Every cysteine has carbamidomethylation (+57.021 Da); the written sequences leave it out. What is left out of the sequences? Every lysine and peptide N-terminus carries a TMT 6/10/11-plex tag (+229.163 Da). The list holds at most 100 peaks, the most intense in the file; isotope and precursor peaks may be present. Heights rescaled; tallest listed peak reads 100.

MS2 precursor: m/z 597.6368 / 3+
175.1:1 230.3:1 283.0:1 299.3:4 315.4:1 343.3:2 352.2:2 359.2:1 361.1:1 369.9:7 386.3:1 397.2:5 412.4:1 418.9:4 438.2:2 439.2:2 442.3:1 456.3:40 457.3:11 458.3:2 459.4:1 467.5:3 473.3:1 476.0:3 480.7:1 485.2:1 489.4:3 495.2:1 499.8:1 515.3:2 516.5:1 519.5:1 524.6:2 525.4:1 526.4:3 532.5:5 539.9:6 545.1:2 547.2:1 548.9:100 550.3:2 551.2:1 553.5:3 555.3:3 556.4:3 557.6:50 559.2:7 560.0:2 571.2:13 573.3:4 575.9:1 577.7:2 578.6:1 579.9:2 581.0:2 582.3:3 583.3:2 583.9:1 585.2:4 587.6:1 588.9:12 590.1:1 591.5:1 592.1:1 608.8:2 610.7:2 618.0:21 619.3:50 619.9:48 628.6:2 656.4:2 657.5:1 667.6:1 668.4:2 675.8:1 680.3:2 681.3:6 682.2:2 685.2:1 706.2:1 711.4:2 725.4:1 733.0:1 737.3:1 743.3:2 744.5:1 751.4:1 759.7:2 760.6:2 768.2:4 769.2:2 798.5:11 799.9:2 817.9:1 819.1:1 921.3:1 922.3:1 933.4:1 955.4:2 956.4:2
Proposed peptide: LVDVSPDRGS(ph)PPSR
Confidence: 99%
Chemical formula: C70[13C]4H125N21[15N]O27P
Calculated mass: 1789.8927 Da
Mass error: -2.3 ppm
Explained intensity: 38%
Bonds covered: 6 of 13
From protein: G2 and S phase-expressed protein 1 (GTSE1, Q9NYZ3)
Observed mass: 1789.889 Da
Residues whose order the peaks leave open: L1-D3, P6-D7, G9-S10, P11-R14
What each peak is:
456.3 y4
418.9 y7++
618.0 y11++
557.6 b3
656.4 b4
743.3 b5
955.4 b7
556.4 b8++
438.2 y4-H2O
582.3 y6-H3PO4
369.9 y7-H3PO4++
619.3 b10-H3PO4++
457.3 y4 M+1
583.3 y6-H3PO4 M+1
657.5 b4 M+1

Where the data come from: Organism(s): Homo sapiens. Sample details: strain: HEK293T; material: cells; extract: phosphopeptide enrichment (Fe-NTA); fraction: 5. Proteolysis: trypsin. Note that the data were acquired on Orbitrap Fusion Lumos with CID fragmentation. The fragment scans are low resolution (about ±0.5 m/z).